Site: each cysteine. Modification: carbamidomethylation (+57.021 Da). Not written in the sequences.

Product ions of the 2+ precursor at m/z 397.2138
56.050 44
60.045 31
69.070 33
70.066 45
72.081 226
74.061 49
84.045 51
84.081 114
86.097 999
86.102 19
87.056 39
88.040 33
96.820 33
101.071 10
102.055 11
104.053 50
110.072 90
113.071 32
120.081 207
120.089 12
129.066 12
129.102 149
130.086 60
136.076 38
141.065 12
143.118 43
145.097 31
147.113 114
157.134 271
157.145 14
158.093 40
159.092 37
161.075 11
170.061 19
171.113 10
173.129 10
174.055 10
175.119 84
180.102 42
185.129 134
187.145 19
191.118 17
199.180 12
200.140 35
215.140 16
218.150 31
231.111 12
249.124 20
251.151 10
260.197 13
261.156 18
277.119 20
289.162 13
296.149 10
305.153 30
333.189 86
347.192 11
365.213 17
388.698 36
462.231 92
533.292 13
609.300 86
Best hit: IAFESAR - fairly high
Modifications: none
Chemical formula: C35H56N10O11
Mass error: +0.1 ppm
Share of listed intensity explained: 57%
Precursor neutral mass: 792.413 Da
Explained peaks:
Imm-L/I 86.097
a2 157.134
Imm-F 120.081
b2 185.129
y4 462.231
y3 333.189
y5 609.300
y1 175.119
Imm-E-18 84.045
y1-17 158.093
parent-17(2+) 388.698
Imm-S 60.045
y5(2+) 305.153
int(FE-28) 249.124
int(FE) 277.119
Imm-E 102.055
y5-18(2+) 296.149

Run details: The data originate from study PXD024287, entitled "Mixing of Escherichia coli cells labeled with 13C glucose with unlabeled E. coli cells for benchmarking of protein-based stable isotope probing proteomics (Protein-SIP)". The sample under study is from Escherichia coli. The sample: strain: K-12; material: cell pellet; medium: M9 minimal medium with glucose. Digested with trypsin. How were the spectra acquired? On Q Exactive Plus, using HCD.